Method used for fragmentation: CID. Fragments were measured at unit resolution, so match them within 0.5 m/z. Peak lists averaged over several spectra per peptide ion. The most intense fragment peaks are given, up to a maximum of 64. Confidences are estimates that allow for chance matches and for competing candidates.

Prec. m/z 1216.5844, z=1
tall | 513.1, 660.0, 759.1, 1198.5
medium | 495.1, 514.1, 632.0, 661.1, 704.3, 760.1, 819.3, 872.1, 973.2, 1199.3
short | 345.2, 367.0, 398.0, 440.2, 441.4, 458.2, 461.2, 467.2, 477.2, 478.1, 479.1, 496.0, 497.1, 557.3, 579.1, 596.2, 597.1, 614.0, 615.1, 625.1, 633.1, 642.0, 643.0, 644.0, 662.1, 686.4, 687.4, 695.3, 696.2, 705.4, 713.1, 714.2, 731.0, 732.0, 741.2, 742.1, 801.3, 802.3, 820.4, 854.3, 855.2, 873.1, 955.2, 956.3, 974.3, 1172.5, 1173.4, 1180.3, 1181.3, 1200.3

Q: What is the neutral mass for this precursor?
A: The calculation (m/z − 1.00728) × 1 returns 1215.577 Da.

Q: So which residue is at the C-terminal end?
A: Residue: lysine (K).

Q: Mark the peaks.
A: 704.3 = y6; 819.3 = y7 +D; 513.1 = b5; 660.0 = b6 +F; 759.1 = b7 +V; 872.1 = b8 +L; 973.2 = b9 +T; 495.1 = b5-H2O; 642.0 = b6-H2O; 741.2 = b7-H2O; 632.0 = a6; 731.0 = a7; 1198.5 = parent-H2O; 514.1 = b5 isotope; 661.1 = b6 isotope; 705.4 = y6 isotope; 742.1 = b7-H2O isotope; 760.1 = b7 isotope; 820.4 = y7 isotope; 873.1 = b8 isotope; 974.3 = b9 isotope

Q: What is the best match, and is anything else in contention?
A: Q[Gln->pyro-Glu]NGDDFVLTPK
Estimated confidence: 99%
Not ruled out: none close